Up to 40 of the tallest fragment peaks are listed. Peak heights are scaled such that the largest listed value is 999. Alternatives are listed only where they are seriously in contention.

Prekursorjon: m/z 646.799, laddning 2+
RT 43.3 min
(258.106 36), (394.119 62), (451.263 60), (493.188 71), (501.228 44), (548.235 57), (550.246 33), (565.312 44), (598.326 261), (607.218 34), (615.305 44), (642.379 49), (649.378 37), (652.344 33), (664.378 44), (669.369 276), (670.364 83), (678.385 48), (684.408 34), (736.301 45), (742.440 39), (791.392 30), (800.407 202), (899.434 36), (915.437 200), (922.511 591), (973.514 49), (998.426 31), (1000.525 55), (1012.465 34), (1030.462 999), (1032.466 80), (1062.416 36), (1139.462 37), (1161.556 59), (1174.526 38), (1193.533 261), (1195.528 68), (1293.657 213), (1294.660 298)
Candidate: VYDDMAFRYL (0.99)
Modifications: none; Theoretical neutral mass: 1291.5907 Da; Share of listed intensity explained: 54%; Bond coverage: 8 of 9; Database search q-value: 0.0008; Source protein: Putative lipid scramblase CLPTM1 (CLPTM1, O96005); Position in protein: 470-479; Taxon: Homo sapiens; Residues the ladder does not order: Y9-L10
Matched peaks: 1030.462 = y8; 669.369 = y5; 1193.533 = y9; 598.326 = y4; 800.407 = y6; 915.437 = y7; 670.364 = y5 13C; 493.188 = b4; 394.119 = internal YDD; 451.263 = y3; 1012.465 = y8-H2O; 652.344 = y5-NH3; 998.426 = b8
Likely also present: GEALPFIQRVY (2+), giving 258.106 = b3; 565.312 = y4; 615.305 = b6; 678.385 = y5; 922.511 = y7

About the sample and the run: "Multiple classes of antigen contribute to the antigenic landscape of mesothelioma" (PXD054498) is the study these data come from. The analysed material came from Homo sapiens. Sample details: material: pleural effusion cells; clinical group: epithelioid malignant pleural mesothelioma; extract: HLA class I peptides (W6/32 immunoprecipitation). A protease was not used on the sample before the peptides were measured. The instrument was Bruker Daltonics timsTOF series.